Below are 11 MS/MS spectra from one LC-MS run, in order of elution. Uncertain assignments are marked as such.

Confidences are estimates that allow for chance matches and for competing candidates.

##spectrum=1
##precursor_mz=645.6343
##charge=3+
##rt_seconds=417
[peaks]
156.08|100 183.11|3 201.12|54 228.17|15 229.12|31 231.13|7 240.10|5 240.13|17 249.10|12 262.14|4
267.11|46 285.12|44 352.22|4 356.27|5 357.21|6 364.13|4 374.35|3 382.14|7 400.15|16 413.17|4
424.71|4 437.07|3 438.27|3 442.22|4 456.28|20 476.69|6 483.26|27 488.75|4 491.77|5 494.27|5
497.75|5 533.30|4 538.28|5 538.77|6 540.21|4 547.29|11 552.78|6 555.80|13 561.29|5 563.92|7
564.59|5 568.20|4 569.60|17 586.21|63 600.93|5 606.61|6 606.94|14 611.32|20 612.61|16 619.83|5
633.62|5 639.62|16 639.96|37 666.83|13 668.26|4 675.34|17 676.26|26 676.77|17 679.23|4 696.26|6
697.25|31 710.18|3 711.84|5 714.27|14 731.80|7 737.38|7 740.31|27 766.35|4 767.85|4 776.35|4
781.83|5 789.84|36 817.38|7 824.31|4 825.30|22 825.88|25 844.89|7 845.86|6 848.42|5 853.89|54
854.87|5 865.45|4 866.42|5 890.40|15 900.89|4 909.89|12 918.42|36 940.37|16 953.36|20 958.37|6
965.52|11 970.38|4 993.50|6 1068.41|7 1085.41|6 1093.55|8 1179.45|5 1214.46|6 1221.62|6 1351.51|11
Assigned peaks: y1 (156.08); y2 (285.12); y3 (400.15); y5 (586.21); y6 (714.27); y8 (970.38); y9 (1085.41); y10 (1214.46); y11 (1351.51); y11²⁺ (676.26); y12²⁺ (740.31); y13²⁺ (789.84); y14²⁺ (853.89); y14³⁺ (569.60); y15²⁺ (918.42); y15³⁺ (612.61); b2 (229.12); b3 (357.21); b4 (456.28); b8²⁺ (483.26); b9 (1093.55); b9²⁺ (547.29); b10 (1221.62); b10²⁺ (611.32); b11²⁺ (675.34); b14²⁺ (825.88); b15²⁺ (890.40); y2-H2O (267.11); y3-H2O (382.14); y5-H2O (568.20); y6-H2O (696.26); y6-NH3 (697.25); y7-H2O (824.31); y7-NH3 (825.30); y8-NH3 (953.36); y8-H2O²⁺ (476.69); y12-NH3²⁺ (731.80); y14-H2O²⁺ (844.89); y15-NH3²⁺ (909.89); b4-H2O (438.27); b6-H2O²⁺ (352.22); b9-H2O²⁺ (538.28); b9-NH3²⁺ (538.77); b11-NH3²⁺ (666.83); b14-NH3²⁺ (817.38); a2 (201.12); precursor-H2O³⁺ (639.62); precursor-NH3³⁺ (639.96); internal KV (228.17); internal KVK (356.27); internal VKHE (494.27)
Peptide: VEKVKHEDQQQGEDEH (confidence 99%)
Formula: C79H123N25O32; Backbone bonds with an ion: 14 of 15

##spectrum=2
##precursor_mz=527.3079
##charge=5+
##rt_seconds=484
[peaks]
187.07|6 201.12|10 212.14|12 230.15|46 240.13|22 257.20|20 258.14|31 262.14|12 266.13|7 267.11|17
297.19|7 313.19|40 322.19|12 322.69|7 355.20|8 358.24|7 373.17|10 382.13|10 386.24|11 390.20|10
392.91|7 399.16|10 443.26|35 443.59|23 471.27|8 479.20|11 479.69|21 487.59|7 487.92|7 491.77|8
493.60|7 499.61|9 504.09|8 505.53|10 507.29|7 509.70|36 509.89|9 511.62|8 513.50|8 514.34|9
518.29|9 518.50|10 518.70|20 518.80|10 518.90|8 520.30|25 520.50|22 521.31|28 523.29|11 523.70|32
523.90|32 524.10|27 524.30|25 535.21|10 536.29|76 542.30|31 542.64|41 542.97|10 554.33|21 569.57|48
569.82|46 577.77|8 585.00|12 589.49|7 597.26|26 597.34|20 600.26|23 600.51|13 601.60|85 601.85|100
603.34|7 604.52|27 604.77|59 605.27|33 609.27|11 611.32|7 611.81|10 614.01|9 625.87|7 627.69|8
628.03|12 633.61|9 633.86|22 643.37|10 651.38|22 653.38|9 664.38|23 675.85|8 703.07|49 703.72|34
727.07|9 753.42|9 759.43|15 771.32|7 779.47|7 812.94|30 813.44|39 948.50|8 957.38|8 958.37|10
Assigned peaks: y3 (258.14); y4 (386.24); y5 (514.34); y6 (643.37); y6²⁺ (322.19); y10²⁺ (536.29); y12²⁺ (664.38); y12³⁺ (443.26); y15²⁺ (812.94); y15³⁺ (542.30); y16³⁺ (585.00); y17³⁺ (627.69); y19³⁺ (703.07); b2 (230.15); b3 (358.24); b11³⁺ (392.91); b12²⁺ (653.38); b14³⁺ (521.31); y3-H2O (240.13); y6-H2O²⁺ (313.19); b2-H2O (212.14); precursor-H2O⁵⁺ (523.70); precursor-NH3⁵⁺ (523.90); internal KPA (297.19); internal PEK (355.20); internal PAEKK (554.33); internal PAPEKK (651.38); precursor-NH3⁵⁺ 13C (524.10); y17³⁺ 13C (628.03); y15²⁺ 13C (813.44)
Peptide: TKKPAPEKKPAEKKPTTEEKKPAA (confidence 99%)
Formula: C117H202N32O36; Backbone bonds with an ion: 13 of 23

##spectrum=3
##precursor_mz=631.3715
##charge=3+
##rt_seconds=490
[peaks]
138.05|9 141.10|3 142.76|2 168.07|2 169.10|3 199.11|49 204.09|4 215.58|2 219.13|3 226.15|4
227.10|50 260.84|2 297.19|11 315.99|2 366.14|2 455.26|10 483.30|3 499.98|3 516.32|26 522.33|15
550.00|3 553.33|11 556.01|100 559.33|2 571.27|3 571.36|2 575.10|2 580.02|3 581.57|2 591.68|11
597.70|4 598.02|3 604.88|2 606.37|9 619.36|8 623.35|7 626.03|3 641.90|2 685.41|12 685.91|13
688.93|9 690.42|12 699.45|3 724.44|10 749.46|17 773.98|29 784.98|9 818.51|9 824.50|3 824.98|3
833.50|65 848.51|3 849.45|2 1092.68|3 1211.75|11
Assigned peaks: y2 (219.13); y7 (690.42); y8 (818.51); y10²⁺ (522.33); y12 (1211.75); y12²⁺ (606.37); y13²⁺ (641.90); y14²⁺ (685.41); y15²⁺ (749.46); y16²⁺ (784.98); y17²⁺ (833.50); y17³⁺ (556.01); b2 (227.10); b9 (849.45); y17-H2O²⁺ (824.50); y17-NH3²⁺ (824.98); a2 (199.11); internal PA-CO (141.10); internal PA (169.10); internal PK (226.15); internal PAK (297.19); internal PAKSA (455.26); y14²⁺ 13C (685.91)
Peptide: PEPAKSAPAPKKGSKKAVT (confidence 99%)
Formula: C84H146N24O25; Backbone bonds with an ion: 10 of 18

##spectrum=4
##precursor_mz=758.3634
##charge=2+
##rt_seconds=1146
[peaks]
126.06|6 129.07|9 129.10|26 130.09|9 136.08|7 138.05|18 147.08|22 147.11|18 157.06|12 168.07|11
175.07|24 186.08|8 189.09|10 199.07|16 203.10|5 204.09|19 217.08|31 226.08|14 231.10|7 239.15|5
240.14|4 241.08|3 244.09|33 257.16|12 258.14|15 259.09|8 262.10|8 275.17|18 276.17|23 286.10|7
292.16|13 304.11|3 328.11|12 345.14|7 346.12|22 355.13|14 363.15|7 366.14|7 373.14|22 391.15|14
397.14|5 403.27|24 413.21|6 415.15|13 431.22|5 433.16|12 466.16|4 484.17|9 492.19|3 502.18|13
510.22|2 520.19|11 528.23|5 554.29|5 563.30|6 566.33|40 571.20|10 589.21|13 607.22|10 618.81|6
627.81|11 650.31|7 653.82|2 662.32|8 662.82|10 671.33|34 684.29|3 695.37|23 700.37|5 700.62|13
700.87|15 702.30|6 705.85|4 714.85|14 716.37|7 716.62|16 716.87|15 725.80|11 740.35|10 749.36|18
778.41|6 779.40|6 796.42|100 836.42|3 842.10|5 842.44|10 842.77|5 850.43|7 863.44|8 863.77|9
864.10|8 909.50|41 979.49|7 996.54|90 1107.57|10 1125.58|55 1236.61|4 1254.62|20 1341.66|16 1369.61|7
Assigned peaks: y1 (147.11); y2 (275.17); y3 (403.27); y4 (566.33); y5 (695.37); y6 (796.42); y7 (909.50); y8 (996.54); y9 (1125.58); y9²⁺ (563.30); y10 (1254.62); y10²⁺ (627.81); y11 (1341.66); y11²⁺ (671.33); y12²⁺ (714.85); b2 (175.07); b3 (262.10); b4 (391.15); b5 (520.19); b6 (607.22); b12 (1369.61); y1-H2O (129.10); y1-NH3 (130.09); y2-H2O (257.16); y2-NH3 (258.14); y6-H2O (778.41); y9-H2O (1107.57); y9-H2O²⁺ (554.29); y10-H2O (1236.61); y10-H2O²⁺ (618.81); y11-H2O²⁺ (662.32); b2-H2O (157.06); b3-H2O (244.09); b4-H2O (373.14); b5-H2O (502.18); b6-H2O (589.21); b7-H2O (702.30); a2 (147.08); a4 (363.15); a5 (492.19); precursor-H2O²⁺ (749.36); internal SE-CO (189.09); internal SE-H2O (199.07); internal TE-CO (203.10); internal SE (217.08); internal TE (231.10); internal EE-H2O (241.08); internal EE (259.09); internal SSE-H2O (286.10); internal YK (292.16); internal SSE (304.11); internal SEE-H2O (328.11); internal SEE (346.12); internal ESIT (431.22); internal SSEE (433.16); immonium Y (136.08); y11-H2O²⁺ 13C (662.82)
Peptide: SSSEESITEYKQK (confidence 99%)
Formula: C63H102N16O27; Backbone bonds with an ion: 12 of 12

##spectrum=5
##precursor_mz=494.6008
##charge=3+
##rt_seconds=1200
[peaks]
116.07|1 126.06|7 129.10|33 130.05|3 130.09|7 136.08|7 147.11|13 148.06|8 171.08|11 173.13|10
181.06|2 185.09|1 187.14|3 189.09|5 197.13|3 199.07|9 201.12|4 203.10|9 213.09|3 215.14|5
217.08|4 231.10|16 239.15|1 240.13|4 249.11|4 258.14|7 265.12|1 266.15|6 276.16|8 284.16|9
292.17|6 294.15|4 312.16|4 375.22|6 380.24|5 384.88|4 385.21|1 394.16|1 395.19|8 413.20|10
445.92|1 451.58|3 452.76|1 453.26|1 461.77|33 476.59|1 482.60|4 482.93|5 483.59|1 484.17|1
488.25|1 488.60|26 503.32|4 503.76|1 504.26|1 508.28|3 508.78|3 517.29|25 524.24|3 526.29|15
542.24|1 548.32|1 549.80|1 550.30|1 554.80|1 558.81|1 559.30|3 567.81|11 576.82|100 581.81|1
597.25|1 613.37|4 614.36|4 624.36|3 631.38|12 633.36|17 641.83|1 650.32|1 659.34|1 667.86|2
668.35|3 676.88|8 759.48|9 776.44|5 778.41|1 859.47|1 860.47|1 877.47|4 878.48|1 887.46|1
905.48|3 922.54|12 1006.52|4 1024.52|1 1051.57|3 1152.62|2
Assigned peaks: y1 (147.11); y2 (276.16); y3 (375.22); y4 (503.32); y5 (631.38); y6 (759.48); y6²⁺ (380.24); y7 (922.54); y7²⁺ (461.77); y8 (1051.57); y8²⁺ (526.29); y9 (1152.62); y9²⁺ (576.82); y9³⁺ (384.88); y10²⁺ (633.36); y11²⁺ (676.88); y11³⁺ (451.58); b2 (217.08); b11²⁺ (668.35); y1-H2O (129.10); y1-NH3 (130.09); y2-H2O (258.14); y5-H2O (613.37); y5-NH3 (614.36); y7-H2O²⁺ (452.76); y7-NH3²⁺ (453.26); y8-H2O²⁺ (517.29); y9-H2O²⁺ (567.81); y10-H2O²⁺ (624.36); b2-H2O (199.07); b3-H2O (312.16); b4-H2O (413.20); b5-H2O (542.24); b11-H2O²⁺ (659.34); a2 (189.09); precursor-H2O³⁺ (488.60); internal SI-CO (173.13); internal IT-CO (187.14); internal IT-H2O (197.13); internal SI (201.12); internal TE-CO (203.10); internal TE-H2O (213.09); internal IT (215.14); internal TE (231.10); internal YK (292.17); internal TEY (394.16); internal YKQK (548.32); immonium Y (136.08)
Peptide: ESITEYKQKVEK (confidence 99%)
Formula: C65H108N16O23; Backbone bonds with an ion: 11 of 11

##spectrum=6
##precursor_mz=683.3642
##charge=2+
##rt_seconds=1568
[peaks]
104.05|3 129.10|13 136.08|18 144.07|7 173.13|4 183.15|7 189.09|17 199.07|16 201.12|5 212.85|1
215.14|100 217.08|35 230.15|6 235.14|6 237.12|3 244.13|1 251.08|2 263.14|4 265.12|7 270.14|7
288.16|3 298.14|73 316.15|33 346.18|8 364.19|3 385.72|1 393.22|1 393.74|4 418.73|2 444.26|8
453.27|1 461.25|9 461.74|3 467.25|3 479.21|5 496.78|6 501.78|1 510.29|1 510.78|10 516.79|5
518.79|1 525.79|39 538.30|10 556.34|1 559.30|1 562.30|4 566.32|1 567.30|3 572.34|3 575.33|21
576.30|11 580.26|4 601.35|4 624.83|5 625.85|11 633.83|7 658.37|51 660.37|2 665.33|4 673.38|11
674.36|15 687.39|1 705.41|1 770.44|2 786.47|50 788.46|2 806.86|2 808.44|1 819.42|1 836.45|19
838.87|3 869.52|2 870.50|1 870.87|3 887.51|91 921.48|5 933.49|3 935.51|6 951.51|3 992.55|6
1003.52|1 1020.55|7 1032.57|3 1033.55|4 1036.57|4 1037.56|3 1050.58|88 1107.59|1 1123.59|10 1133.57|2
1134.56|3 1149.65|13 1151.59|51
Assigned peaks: y2 (215.14); y3 (346.18); y5 (601.35); y6 (658.37); y7 (786.47); y7²⁺ (393.74); y8 (887.51); y8²⁺ (444.26); y9 (1050.58); y9²⁺ (525.79); y10 (1149.65); y10²⁺ (575.33); y11²⁺ (625.85); b2 (217.08); b3 (316.15); b4 (479.21); b5 (580.26); b8 (921.48); b9 (1020.55); b9²⁺ (510.78); b10 (1151.59); b10²⁺ (576.30); b11²⁺ (624.83); y9-H2O (1032.57); y9-NH3 (1033.55); y9-H2O²⁺ (516.79); y10-H2O²⁺ (566.32); b2-H2O (199.07); b3-H2O (298.14); b9-NH3 (1003.52); b9-H2O²⁺ (501.78); b10-H2O (1133.57); b10-NH3 (1134.56); b10-H2O²⁺ (567.30); a2 (189.09); a3 (288.16); a9 (992.55); a10 (1123.59); precursor-H2O²⁺ (674.36); internal TV-CO (173.13); internal TV (201.12); internal TK (230.15); internal VY-CO (235.14); internal YT-CO (237.12); internal VY (263.14); internal YT (265.12); internal TVY (364.19); immonium M (104.05); immonium Y (136.08)
Peptide: DTVYTKGRVMPV (confidence 99%)
Formula: C60H100N16O18S; Backbone bonds with an ion: 11 of 11

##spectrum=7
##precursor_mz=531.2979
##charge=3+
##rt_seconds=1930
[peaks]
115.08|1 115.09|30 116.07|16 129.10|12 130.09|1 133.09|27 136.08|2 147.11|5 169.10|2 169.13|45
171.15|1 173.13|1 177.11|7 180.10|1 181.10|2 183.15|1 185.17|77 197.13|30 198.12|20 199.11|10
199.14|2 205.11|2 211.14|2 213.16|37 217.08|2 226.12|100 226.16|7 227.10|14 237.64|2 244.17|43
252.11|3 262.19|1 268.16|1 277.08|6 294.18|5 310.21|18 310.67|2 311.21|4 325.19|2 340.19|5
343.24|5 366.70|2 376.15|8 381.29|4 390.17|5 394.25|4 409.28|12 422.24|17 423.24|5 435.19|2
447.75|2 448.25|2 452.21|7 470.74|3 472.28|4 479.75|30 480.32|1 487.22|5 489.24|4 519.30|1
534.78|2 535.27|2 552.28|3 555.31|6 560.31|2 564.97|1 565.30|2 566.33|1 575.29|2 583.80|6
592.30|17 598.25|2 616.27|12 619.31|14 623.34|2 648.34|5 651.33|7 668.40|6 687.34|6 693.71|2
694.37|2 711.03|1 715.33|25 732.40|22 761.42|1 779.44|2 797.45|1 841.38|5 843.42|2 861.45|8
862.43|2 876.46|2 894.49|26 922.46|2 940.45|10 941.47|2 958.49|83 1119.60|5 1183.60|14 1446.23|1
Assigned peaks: y1 (147.11); y2 (244.17); y3 (343.24); y4 (472.28); y5 (619.31); y6 (732.40); y6²⁺ (366.70); y7 (861.45); y8 (958.49); y8²⁺ (479.75); y10 (1183.60); y10²⁺ (592.30); b2 (213.16); b3 (310.21); b4 (409.28); y1-H2O (129.10); y1-NH3 (130.09); y2-H2O (226.16); y5-CH4SO (555.31); y6-CH4SO (668.40); y8-CH4SO (894.49); y8-NH3 (941.47); y8-CH4SO²⁺ (447.75); y8-H2O²⁺ (470.74); y9-H2O²⁺ (534.78); y9-NH3²⁺ (535.27); y10-CH4SO (1119.60); y10-CH4SO²⁺ (560.31); y10-NH3²⁺ (583.80); a2 (185.17); a4 (381.29); internal PV-CO (169.13); internal LP-CO (183.15); internal PV (197.13); internal PQ-CO (198.12); internal PE-CO (199.11); internal LP (211.14); internal PQ (226.12); internal PE (227.10); internal M[Oxidation]E (277.08); internal PVP (294.18); internal VPQ (325.19); internal PEI (340.19); internal M[Oxidation]EV (376.15); internal EIM[Oxidation] (390.17); internal PVPQ (422.24); internal PQPE (452.21); internal PEIM[Oxidation] (487.22); internal IM[Oxidation]EV (489.24); internal PQPEI (565.30); internal PEIM[Oxidation]E (616.27); internal PVPQPE (648.34); internal PEIM[Oxidation]EV (715.33); y8-CH4SO²⁺ 13C (448.25)
Peptide: VLPVPQPEIM[Oxidation]EVPK (confidence 99%)
Formula: C73H122N16O21S; Backbone bonds with an ion: 11 of 13

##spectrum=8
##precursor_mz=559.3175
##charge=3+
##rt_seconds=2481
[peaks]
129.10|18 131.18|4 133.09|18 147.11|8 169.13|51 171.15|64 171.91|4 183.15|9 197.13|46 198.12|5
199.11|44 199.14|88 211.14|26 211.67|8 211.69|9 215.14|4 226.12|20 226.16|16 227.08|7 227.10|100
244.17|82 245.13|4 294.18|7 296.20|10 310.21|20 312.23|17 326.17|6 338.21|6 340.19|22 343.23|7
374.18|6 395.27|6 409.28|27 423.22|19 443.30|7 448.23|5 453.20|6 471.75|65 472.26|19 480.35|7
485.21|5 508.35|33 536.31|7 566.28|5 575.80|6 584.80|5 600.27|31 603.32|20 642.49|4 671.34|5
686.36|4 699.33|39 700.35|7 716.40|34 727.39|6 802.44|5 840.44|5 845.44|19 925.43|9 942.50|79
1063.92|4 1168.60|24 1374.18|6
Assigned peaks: y1 (147.11); y2 (244.17); y3 (343.23); y5 (603.32); y6 (716.40); y7 (845.44); y7²⁺ (423.22); y8 (942.50); y8²⁺ (471.75); y10 (1168.60); y10²⁺ (584.80); b2 (199.14); b3 (312.23); b4 (409.28); b5 (508.35); y1-H2O (129.10); y2-H2O (226.16); a2 (171.15); a5 (480.35); internal PV-CO (169.13); internal LP-CO (183.15); internal PV (197.13); internal PQ[Deamidated]-CO (199.11); internal LP (211.14); internal PQ[Deamidated] (227.10); internal IM (245.13); internal PVP (294.18); internal VLP (310.21); internal VPQ[Deamidated] (326.17); internal PEI (340.19); internal EIM (374.18); internal PQ[Deamidated]PE (453.20); internal PQ[Deamidated]PEI (566.28); internal PEIME (600.27); internal PEIMEV (699.33)
Peptide: VVLPVPQ[Deamidated]PEIMEVPK (confidence 99%)
Formula: C78H130N16O22S; Backbone bonds with an ion: 11 of 14

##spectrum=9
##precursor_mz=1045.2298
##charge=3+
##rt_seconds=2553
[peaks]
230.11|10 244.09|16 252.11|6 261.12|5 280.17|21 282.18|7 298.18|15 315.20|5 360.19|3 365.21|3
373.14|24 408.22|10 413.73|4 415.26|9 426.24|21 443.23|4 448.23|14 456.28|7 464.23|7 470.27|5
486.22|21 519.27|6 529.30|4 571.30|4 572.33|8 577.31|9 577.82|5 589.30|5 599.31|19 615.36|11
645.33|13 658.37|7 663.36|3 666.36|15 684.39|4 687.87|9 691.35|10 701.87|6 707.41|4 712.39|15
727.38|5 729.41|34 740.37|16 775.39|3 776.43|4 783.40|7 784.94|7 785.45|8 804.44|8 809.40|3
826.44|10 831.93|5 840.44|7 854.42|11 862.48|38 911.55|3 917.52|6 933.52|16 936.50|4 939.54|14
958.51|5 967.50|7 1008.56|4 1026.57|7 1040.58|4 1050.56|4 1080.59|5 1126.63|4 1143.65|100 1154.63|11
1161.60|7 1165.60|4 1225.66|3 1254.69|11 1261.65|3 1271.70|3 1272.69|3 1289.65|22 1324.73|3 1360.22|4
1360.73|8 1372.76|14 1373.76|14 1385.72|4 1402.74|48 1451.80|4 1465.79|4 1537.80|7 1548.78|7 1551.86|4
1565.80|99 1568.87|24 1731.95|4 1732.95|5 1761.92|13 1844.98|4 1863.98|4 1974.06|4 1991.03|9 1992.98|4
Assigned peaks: y4 (415.26); y5 (529.30); y6 (666.36); y8 (862.48); y9 (933.52); y11 (1143.65); y11²⁺ (572.33); y12 (1271.70); y13 (1372.76); y15 (1568.87); y15²⁺ (784.94); y16 (1731.95); y21²⁺ (1154.63); y24²⁺ (1324.73); b2 (244.09); b3 (373.14); b4 (486.22); b5 (599.31); b6 (712.39); b7 (826.44); b10 (1161.60); b11 (1289.65); b11²⁺ (645.33); b12 (1402.74); b12²⁺ (701.87); b13 (1565.80); b13²⁺ (783.40); b14²⁺ (831.93); b15 (1761.92); b17 (1991.03); b24²⁺ (1360.22); y11-NH3 (1126.63); y12-NH3 (1254.69); y15-NH3 (1551.86); y15-NH3²⁺ (776.43); b7-NH3 (809.40); b12-NH3 (1385.72); b13-NH3 (1548.78); b22-H2O²⁺ (1225.66); a13 (1537.80); internal TQ (230.11); internal HN (252.11); internal YP (261.12); internal PVT-H2O (280.17); internal PLA (282.18); internal PVT (298.18); internal YPV (360.19); internal LNPT (426.24); internal PVHN (448.23); internal PTHQ (464.23); internal PTHQI (577.31); internal PLAPVH (615.36); internal PVHNPI (658.37); internal PTHQIY (740.37); y15²⁺ 13C (785.45); y13 13C (1373.76); y16 13C (1732.95)
Peptide: N[Deamidated]QELLLNPTHQIYPVTQPLAPVHNPISV (confidence 65%) / NQ[Deamidated]ELLLNPTHQIYPVTQPLAPVHNPISV (confidence 35%)

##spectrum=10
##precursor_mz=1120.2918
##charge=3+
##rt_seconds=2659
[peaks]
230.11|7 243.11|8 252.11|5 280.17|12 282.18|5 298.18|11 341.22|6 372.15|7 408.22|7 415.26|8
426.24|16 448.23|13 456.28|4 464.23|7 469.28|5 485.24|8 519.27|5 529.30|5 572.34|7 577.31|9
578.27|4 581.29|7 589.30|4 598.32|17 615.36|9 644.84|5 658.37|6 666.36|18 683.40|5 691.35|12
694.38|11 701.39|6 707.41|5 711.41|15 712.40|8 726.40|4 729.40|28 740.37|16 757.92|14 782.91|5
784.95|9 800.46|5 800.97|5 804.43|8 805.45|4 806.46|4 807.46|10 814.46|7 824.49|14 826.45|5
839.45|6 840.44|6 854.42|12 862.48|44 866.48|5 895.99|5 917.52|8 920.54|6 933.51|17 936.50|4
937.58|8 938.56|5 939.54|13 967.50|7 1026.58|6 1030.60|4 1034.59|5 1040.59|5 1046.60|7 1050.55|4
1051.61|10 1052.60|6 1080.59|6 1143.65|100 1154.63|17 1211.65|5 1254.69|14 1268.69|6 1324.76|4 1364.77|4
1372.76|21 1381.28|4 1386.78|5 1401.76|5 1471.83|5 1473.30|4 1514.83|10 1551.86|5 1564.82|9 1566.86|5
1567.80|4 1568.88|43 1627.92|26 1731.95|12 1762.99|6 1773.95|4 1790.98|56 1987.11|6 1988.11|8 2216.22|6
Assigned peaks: y4 (415.26); y5 (529.30); y6 (666.36); y8 (862.48); y9 (933.51); y10 (1046.60); y11 (1143.65); y11²⁺ (572.34); y13 (1372.76); y14 (1471.83); y15 (1568.88); y15²⁺ (784.95); y16 (1731.95); y16²⁺ (866.48); y21²⁺ (1154.63); y22²⁺ (1211.65); y25²⁺ (1381.28); y28²⁺ (1566.86); b3 (341.22); b4 (469.28); b5 (598.32); b6 (711.41); b7 (824.49); b8 (937.58); b9 (1051.61); b12 (1386.78); b13 (1514.83); b13²⁺ (757.92); b14 (1627.92); b14²⁺ (814.46); b15 (1790.98); b15²⁺ (895.99); b17 (1987.11); b19 (2216.22); y12-NH3 (1254.69); y15-NH3 (1551.86); b5-NH3 (581.29); b6-NH3 (694.38); b7-NH3 (807.46); b8-NH3 (920.54); b9-NH3 (1034.59); b14-H2O²⁺ (805.45); b15-NH3 (1773.95); a15 (1762.99); internal TQ (230.11); internal NQ (243.11); internal HN (252.11); internal PVT-H2O (280.17); internal PLA (282.18); internal PVT (298.18); internal NQE (372.15); internal LNPT (426.24); internal PVHN (448.23); internal PTHQ (464.23); internal LNQE (485.24); internal PTHQI (577.31); internal PLAPVH (615.36); internal PVHNPI (658.37); internal PTHQIY (740.37); b17 13C (1988.11)
Peptide: LLNQELLLNPTHQIYPVTQPLAPVHNPISV (confidence 99%)
Formula: C155H248N40O43; Backbone bonds with an ion: 21 of 29

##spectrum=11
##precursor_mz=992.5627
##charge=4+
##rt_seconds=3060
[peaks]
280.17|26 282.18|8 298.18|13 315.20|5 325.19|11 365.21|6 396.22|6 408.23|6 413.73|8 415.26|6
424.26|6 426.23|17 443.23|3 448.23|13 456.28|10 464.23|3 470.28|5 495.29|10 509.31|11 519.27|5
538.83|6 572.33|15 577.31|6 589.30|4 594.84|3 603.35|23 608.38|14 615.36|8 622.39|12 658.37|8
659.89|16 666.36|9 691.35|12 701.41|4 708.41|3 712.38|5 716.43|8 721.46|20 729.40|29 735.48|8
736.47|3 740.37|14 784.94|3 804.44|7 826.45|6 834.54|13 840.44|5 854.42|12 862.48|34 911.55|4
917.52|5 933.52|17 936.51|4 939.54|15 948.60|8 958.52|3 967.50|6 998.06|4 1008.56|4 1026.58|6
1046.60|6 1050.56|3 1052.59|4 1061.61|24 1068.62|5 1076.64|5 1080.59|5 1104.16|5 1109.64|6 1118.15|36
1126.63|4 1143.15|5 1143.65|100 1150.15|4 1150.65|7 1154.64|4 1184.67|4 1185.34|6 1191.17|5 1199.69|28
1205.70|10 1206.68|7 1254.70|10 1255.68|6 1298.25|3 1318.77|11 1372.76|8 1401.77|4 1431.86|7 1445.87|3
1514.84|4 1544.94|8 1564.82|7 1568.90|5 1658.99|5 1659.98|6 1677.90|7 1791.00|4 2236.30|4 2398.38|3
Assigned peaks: y4 (415.26); y6 (666.36); y8 (862.48); y9 (933.52); y10 (1046.60); y11 (1143.65); y11²⁺ (572.33); y13 (1372.76); y15²⁺ (784.94); y21²⁺ (1154.64); b4 (424.26); b5 (495.29); b6 (608.38); b7 (721.46); b8 (834.54); b9 (948.60); b10 (1076.64); b11 (1205.70); b12 (1318.77); b13 (1431.86); b14 (1544.94); b15 (1658.99); b19²⁺ (1061.61); b20²⁺ (1118.15); b21²⁺ (1199.69); b32³⁺ (1184.67); b34³⁺ (1254.70); y11-NH3 (1126.63); b20-NH3²⁺ (1109.64); b21-NH3²⁺ (1191.17); internal PVT-H2O (280.17); internal PLA (282.18); internal PVT (298.18); internal PVQ (325.19); internal PVQA (396.22); internal LNPT (426.23); internal PVHN (448.23); internal PTHQ (464.23); internal PVQAL (509.31); internal PTHQI (577.31); internal PLAPVH (615.36); internal PVQALL (622.39); internal PVHNPI (658.37); internal PTHQIY (740.37); b15 13C (1659.98)
Peptide: VPVQALLLNQELLLNPTHQIYPVTQPLAPVHNPISV picked at isotope +1 (confidence 90%)
Formula: C184H297N47O50; Backbone bonds with an ion: 23 of 35

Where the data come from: Taxon: Homo sapiens. Sample details: material: breast milk. The data were collected using HCD fragmentation.